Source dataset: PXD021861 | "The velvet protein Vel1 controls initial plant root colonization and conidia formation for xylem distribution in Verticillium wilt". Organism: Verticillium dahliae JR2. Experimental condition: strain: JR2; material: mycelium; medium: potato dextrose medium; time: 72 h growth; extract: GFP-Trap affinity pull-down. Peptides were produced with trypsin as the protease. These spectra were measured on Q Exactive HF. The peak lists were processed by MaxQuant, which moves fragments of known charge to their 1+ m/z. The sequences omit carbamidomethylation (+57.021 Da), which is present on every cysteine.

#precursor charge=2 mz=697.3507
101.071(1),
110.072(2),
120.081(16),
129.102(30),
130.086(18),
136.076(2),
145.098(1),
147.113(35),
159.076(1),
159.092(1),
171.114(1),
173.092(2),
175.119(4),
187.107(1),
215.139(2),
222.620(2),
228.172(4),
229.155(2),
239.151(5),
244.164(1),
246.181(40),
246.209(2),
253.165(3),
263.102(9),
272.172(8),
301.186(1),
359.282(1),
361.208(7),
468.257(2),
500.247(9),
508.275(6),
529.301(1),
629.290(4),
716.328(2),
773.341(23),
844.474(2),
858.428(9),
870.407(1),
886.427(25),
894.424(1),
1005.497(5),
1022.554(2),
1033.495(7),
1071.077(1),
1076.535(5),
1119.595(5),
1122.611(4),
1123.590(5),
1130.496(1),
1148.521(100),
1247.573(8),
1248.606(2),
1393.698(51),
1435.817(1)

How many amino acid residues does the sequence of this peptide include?
Residue count: 12.

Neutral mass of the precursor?
That works out to 1392.687 Da: (m/z − 1.00728) × 2.

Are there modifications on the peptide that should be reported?
None to report.

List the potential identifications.
#1 VREDESGIFDVK (99%)

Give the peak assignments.
120.081	immonium F
129.102	y1-H2O
130.086	y1-NH3
147.113	y1
171.114	int. GI
228.172	y2-H2O
229.155	y2-NH3
239.151	b2-NH3
246.181	y2
263.102	int. FD
361.208	y3
500.247	b4
508.275	y4
629.290	b5
773.341	b7
858.428	a8
886.427	b8
1005.497	a9
1033.495	b9
1148.521	b10
1393.698	p

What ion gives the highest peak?
The peak at m/z 1148.521 is b10: the first 10 residues (VREDESGIFD), charge 1+.